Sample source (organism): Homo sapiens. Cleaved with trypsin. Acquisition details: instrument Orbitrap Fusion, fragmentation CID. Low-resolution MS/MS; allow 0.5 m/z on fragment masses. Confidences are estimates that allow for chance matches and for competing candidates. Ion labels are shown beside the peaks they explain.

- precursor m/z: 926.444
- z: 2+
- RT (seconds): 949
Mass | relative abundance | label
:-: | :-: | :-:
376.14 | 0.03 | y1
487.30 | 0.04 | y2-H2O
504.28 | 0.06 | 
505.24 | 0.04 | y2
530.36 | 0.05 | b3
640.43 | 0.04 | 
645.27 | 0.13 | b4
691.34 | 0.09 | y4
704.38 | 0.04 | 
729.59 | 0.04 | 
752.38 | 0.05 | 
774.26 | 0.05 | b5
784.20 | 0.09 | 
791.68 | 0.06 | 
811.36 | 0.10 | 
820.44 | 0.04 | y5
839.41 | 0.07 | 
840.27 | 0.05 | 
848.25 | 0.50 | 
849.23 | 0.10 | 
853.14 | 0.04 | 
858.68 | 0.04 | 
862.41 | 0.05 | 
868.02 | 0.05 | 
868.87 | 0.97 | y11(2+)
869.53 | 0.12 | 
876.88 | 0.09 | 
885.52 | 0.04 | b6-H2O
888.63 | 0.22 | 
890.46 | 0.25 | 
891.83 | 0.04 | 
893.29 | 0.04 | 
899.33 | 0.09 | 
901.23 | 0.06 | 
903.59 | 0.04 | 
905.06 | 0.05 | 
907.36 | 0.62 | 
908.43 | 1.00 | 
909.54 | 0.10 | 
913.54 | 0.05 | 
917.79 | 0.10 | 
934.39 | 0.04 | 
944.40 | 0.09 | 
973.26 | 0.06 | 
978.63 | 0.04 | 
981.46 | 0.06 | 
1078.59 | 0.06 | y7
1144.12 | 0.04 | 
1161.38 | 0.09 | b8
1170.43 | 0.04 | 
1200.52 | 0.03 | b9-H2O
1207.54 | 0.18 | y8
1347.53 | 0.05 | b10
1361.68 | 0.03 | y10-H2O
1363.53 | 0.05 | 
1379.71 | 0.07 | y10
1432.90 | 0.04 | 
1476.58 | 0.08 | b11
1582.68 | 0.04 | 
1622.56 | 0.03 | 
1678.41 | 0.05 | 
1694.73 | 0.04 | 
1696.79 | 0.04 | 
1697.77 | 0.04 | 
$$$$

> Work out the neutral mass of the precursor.
1850.873 Da, found by subtracting 1.00728 from the m/z and multiplying the difference by 2.

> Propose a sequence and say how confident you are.
DK[+229.1629]GDEEEEGEEK[+229.1629] - 0.99

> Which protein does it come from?
Calnexin (CANX, P27824), residues 536 to 547.

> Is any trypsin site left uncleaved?
1 missed: after K2.

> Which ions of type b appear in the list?
b3, b4, b5, b8, b10 and b11.